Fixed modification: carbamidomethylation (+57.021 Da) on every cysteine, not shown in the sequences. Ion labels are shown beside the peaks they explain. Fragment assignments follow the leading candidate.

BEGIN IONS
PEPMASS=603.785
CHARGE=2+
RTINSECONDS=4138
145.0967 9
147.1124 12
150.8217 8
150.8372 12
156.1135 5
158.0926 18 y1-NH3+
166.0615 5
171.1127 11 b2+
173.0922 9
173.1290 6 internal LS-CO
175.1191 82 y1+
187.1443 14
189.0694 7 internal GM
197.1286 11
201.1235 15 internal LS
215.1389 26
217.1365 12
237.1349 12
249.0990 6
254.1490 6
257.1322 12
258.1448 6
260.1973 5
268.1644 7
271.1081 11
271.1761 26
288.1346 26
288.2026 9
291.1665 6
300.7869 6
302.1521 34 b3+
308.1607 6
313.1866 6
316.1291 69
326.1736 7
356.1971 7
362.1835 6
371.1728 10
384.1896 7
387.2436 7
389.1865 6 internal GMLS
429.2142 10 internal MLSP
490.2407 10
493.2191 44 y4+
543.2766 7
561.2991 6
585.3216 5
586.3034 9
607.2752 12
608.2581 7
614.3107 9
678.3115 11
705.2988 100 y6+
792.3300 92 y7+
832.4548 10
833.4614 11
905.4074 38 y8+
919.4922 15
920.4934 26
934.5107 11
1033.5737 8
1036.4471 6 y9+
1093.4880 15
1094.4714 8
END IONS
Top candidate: LGMLSPDGTCR (prob. 99%)
Modifications: only the fixed ones
Elemental formula: C48H83N15O17S2
Monoisotopic mass: 1205.5533 Da
Matched intensity: 45%
From protein: Fatty acid synthase (Fasn, P12785)
Protein positions: 203-213
Protein's organism: Rattus norvegicus
Observed mass: 1205.555 Da
Stretches of unproven order: L1-G2, P6-D7, G8-C10

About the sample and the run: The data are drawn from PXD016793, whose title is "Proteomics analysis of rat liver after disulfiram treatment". Species sampled: Rattus norvegicus. Conditions of this sample: strain: Sprague-Dawley; material: liver; treatment: disulfiram; dose: 100 mg/kg body weight; medium: standard diet; time: 12 weeks. The protein sample was treated with trypsin for digestion. Instrument and fragmentation method: Q Exactive, HCD.